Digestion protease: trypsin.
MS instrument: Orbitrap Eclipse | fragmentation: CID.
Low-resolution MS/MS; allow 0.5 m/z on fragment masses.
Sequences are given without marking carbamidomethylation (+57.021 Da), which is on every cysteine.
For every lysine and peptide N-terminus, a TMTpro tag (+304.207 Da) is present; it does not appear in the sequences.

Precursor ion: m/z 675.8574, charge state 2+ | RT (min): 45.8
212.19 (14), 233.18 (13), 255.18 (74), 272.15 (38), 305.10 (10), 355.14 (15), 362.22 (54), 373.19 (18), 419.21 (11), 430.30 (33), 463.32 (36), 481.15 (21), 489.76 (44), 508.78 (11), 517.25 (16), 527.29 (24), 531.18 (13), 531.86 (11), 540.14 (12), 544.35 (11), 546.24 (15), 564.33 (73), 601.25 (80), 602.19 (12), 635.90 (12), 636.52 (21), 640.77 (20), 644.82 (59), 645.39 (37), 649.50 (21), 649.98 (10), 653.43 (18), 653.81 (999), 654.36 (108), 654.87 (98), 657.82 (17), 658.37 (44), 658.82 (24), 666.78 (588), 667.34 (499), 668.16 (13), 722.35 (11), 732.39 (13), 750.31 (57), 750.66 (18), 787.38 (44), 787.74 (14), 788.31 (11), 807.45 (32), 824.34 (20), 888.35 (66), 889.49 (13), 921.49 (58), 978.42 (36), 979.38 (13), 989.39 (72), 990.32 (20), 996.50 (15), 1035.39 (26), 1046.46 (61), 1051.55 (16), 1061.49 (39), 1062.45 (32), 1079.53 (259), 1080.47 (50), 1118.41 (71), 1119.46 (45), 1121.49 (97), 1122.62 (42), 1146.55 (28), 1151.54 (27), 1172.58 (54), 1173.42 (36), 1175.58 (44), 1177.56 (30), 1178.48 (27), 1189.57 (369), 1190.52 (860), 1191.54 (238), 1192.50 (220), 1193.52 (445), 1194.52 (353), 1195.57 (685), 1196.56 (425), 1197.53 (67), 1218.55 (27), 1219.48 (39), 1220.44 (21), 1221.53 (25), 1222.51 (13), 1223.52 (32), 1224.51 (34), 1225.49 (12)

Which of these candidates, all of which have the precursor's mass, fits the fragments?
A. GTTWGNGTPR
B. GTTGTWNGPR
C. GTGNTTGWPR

It's A: GTTWGNGTPR. Totals of matched b and y ions: 16 for A, 9 for B and 6 for C.

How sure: confident
Ions assigned: y2-NH3 (255.18) | y2 (272.15) | b1 (362.22) | y4 (430.30) | b2 (463.32) | y5-NH3 (527.29) | b3 (564.33) | y6 (601.25) | y6 isotope (602.19) | precursor-H2O++ (666.78) | b4 (750.31) | y7 (787.38) | b5 (807.45) | y8 (888.35) | y8 isotope (889.49) | b6 (921.49) | b7 (978.42) | b7 isotope (979.38) | y9 (989.39) | y9 isotope (990.32) | b8-H2O (1061.49) | b8 (1079.53) | b8 isotope (1080.47)